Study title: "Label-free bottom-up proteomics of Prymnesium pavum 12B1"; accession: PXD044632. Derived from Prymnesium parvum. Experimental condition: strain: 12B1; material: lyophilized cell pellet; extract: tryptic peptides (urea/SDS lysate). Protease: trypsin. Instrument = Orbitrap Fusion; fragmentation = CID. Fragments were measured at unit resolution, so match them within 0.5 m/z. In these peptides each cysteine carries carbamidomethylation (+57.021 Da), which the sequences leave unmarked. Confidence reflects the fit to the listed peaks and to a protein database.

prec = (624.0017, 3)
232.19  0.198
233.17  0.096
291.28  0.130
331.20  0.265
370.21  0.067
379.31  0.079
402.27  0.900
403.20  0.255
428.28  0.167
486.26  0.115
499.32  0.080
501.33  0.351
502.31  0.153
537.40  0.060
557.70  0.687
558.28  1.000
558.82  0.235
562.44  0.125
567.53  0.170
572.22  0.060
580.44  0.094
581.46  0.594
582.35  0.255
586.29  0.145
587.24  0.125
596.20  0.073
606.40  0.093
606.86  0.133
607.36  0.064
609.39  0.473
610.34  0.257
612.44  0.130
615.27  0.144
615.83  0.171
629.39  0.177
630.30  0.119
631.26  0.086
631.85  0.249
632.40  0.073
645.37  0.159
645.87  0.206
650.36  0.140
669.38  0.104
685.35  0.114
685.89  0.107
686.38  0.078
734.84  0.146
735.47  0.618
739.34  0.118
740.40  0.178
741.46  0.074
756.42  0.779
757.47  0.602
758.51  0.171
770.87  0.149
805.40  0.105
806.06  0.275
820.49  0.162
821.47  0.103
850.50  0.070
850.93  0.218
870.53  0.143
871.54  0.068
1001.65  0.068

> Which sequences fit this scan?
1. GIPNNLM[Oxidation]PFIQQVAVGR, confident, 99%

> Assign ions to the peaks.
232.19 = y2; 331.20 = y3; 379.31 = y7++; 402.27 = y4; 403.20 = y4 M+1; 501.33 = y5; 502.31 = y5 M+1; 558.28 = y10++; 609.39 = b6; 612.44 = b11-H2O++ or y6-NH3; 629.39 = y6; 685.35 = b12++; 734.84 = b13++; 739.34 = b7-NH3; 740.40 = y7-NH3; 741.46 = y7-NH3 M+1; 756.42 = b7; 757.47 = y7; 758.51 = y7 M+1; 850.93 = y15++; 870.53 = y8; 871.54 = y8 M+1